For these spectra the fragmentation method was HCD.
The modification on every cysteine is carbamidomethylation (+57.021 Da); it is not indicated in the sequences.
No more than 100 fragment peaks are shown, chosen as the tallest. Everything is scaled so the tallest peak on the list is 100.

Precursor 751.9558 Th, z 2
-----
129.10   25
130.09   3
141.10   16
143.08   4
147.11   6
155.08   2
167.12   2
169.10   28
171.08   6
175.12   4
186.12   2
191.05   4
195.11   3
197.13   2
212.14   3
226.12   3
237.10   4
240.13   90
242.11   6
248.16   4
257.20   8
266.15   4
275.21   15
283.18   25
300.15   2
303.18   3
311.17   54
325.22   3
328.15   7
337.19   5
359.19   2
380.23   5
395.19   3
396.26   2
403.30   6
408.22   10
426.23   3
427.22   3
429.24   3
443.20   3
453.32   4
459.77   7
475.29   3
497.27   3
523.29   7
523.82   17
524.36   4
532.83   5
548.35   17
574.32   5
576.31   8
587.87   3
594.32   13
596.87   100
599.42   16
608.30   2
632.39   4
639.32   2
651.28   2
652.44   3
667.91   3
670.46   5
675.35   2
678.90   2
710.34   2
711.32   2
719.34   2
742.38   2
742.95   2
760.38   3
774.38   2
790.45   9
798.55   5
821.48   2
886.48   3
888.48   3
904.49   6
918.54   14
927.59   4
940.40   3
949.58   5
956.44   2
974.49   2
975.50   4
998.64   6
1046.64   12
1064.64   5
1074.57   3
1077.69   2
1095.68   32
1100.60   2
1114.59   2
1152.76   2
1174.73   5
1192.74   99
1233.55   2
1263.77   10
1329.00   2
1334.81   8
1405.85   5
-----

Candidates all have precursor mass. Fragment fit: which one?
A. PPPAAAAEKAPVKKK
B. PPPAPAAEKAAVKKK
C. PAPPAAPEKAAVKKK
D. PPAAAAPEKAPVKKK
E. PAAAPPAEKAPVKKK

Answer: E
Counting the matched b and y ions gives 14 for A, 7 for B, 11 for C, 18 for D and 25 for E.

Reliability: 99%
Explained peaks: 596.87 y11++, 1192.74 y11, 240.13 b3, 311.17 b4, 1095.68 y10, 169.10 b2, 129.10 y1-H2O, 283.18 a4, 548.35 y10++, 141.10 a2, 599.42 y5, 275.21 y2, 594.32 internal PPAEKA, 408.22 b5, 1263.77 y12, 1334.81 y13, 257.20 y2-H2O, 576.31 b7, 523.29 internal PPAEK, 904.49 b10, 147.11 y1, 998.64 y9, 403.30 y3, 337.19 internal AAPP, 670.46 y6, 798.55 y7, 380.23 a5, 1405.85 y14, 1174.73 y11-H2O, 632.39 y12++, 266.15 internal APP, 927.59 y8, 143.08 internal AA, 453.32 internal PVKK, 325.22 internal PVK, 587.87 y11-H2O++, 195.11 internal PP, 497.27 internal PAEKA, 212.14 a3, 426.23 internal PAEK, 130.09 y1-NH3, 395.19 internal PPAE, 886.48 b10-H2O, 667.91 y13++, 167.12 internal PP-CO, 197.13 internal PV, 678.90 b14++, 742.95 prec-H2O++, 396.26 internal KAPV, 1100.60 b12